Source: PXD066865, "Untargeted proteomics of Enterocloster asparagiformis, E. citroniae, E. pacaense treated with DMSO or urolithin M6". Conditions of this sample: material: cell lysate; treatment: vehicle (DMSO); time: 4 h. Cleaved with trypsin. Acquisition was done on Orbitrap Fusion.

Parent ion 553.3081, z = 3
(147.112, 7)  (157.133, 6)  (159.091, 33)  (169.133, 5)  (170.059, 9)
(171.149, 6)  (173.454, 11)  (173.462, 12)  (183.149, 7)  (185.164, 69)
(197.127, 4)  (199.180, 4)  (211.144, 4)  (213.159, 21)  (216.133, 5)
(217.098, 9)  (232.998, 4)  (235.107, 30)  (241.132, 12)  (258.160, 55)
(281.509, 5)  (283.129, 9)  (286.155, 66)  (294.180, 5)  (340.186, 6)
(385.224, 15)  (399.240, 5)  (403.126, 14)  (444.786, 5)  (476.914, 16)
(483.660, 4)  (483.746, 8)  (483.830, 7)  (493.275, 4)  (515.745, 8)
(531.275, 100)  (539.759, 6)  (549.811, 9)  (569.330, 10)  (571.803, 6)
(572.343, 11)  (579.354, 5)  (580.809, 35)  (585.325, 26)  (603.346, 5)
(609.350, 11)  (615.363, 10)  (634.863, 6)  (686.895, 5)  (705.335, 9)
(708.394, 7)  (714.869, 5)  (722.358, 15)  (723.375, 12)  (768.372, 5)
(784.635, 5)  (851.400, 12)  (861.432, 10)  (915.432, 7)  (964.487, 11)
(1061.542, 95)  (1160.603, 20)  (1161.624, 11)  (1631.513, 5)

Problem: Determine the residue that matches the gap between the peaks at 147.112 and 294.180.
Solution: Subtraction gives 147.068, which matches the residue mass of phenylalanine (F) (147.068).

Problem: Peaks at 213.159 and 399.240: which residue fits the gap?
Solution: Here the gap is 186.081, a match for tryptophan (W) with its residue mass of 186.079.

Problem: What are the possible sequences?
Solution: LVWVVPLEHSGFFK
Estimated probability: 99%

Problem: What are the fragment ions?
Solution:
y9^2 531.28
y9 1061.54
a2 185.16
VW internal 286.16
VW-CO internal 258.16
y10^2 580.81
W immonium 159.09
b2 213.16
y10 1160.60
VWV internal 385.22
y6 722.36
y7 851.40
y12^2 723.38
y8 964.49
y6-NH3 705.34
y1 147.11
PL-CO internal 183.15
y10-H2O^2 571.80
PLE internal 340.19
y12-NH3^2 714.87
b5-H2O 579.35
b3 399.24
VP-CO internal 169.13
y2 294.18
PL internal 211.14
VP internal 197.13

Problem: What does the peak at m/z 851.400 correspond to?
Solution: The signal at m/z 851.400 is annotated y7: the last 7 residues (EHSGFFK), charge 1+.

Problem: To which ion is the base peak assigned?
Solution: The identity of the m/z 531.275 peak is y9^2: the last 9 residues (PLEHSGFFK), charge 2+.

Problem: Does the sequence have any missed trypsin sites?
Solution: It has none.

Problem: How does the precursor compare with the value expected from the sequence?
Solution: Calculated m/z: 553.3082; error: -0.2 ppm.